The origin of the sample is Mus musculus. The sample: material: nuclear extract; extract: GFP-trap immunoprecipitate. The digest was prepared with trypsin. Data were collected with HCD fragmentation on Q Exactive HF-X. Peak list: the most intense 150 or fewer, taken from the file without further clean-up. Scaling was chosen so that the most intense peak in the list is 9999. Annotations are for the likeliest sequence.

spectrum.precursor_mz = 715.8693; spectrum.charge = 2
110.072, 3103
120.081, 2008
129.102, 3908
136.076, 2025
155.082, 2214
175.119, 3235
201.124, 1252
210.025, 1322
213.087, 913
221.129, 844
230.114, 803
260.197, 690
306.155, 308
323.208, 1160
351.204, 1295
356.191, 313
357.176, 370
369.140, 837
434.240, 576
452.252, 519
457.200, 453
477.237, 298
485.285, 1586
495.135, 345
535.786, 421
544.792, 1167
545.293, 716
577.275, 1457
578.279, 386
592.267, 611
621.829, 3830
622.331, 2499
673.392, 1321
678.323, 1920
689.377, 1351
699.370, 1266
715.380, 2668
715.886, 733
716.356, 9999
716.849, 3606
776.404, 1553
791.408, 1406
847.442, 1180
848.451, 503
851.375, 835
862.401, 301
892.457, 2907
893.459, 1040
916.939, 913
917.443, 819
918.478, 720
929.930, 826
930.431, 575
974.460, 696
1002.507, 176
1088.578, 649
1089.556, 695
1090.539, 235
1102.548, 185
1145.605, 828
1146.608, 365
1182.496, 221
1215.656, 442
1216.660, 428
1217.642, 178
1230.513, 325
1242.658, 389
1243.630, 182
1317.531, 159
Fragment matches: 175.119 = y1 | 577.275 = y5 | 678.323 = y6 | 791.408 = y7 | 892.457 = y8 | 1088.578 = y10 | 544.792 = y10(2+) | 1145.605 = y11 | 1242.658 = y12 | 621.829 = y12(2+) | 535.786 = y10-18(2+) | 351.204 = int PGPV | 452.252 = int PGPVT | 545.293 = y10(2+) iso1 | 578.279 = y5 iso1 | 622.331 = y12(2+) iso1 | 893.459 = y8 iso1 | 1146.608 = y11 iso1
Shortlist:
1. TSPGPVTITPSSMR (secure)
Chemical formula: C60H103N17O21S
Monoisotopic mass: 1429.7235 Da
Precursor error: +0.4 ppm
Cleavages seen: 8 of 13
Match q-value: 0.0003
Source protein: Denticleless protein homolog (Dtl, Q3TLR7)
Location: 693-706
Taxon: Mus musculus
Neutral mass: 1429.724 Da